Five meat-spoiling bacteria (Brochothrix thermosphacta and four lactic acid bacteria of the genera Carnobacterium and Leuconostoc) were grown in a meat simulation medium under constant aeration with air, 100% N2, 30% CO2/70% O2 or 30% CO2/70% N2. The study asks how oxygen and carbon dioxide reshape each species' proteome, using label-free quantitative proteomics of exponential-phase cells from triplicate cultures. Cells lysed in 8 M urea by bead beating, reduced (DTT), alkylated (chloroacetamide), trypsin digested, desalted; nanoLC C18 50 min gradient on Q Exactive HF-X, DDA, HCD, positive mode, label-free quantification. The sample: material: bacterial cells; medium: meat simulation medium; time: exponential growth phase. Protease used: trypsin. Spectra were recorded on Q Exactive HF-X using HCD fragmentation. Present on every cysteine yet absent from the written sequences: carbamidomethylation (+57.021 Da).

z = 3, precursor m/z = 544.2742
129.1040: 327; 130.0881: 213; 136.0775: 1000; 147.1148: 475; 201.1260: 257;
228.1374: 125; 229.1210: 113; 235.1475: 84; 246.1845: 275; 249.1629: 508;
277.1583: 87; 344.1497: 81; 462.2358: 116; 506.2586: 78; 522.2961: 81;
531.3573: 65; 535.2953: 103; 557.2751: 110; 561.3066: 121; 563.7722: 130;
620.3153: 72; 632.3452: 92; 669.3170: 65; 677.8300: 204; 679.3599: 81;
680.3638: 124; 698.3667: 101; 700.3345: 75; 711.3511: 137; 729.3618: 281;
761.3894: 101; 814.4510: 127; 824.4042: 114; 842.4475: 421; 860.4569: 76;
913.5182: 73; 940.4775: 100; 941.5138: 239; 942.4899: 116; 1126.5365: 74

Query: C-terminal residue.
K = lysine.

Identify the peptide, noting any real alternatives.
#1 YLDIDANQHVNNSK, 0.99

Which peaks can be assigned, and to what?
129.1040 is y1-H2O | 130.0881 is y1-NH3 | 136.0775 is immonium Y | 147.1148 is y1 | 201.1260 is int(LD-CO) | 229.1210 is int(LD) | 249.1629 is a2 | 277.1583 is b2 | 344.1497 is int(DID) | 462.2358 is y4 | 506.2586 is y9++ | 561.3066 is y5 | 563.7722 is y10++ | 620.3153 is y11++ | 669.3170 is y12-NH3++ | 677.8300 is y12++ | 698.3667 is y6 | 940.4775 is y8 | 1126.5365 is y10

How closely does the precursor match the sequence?
Calc. m/z 544.2655, error +16.0 ppm.

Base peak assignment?
m/z: 136.0775 | Ion: immonium Y | Description: the immonium ion of tyrosine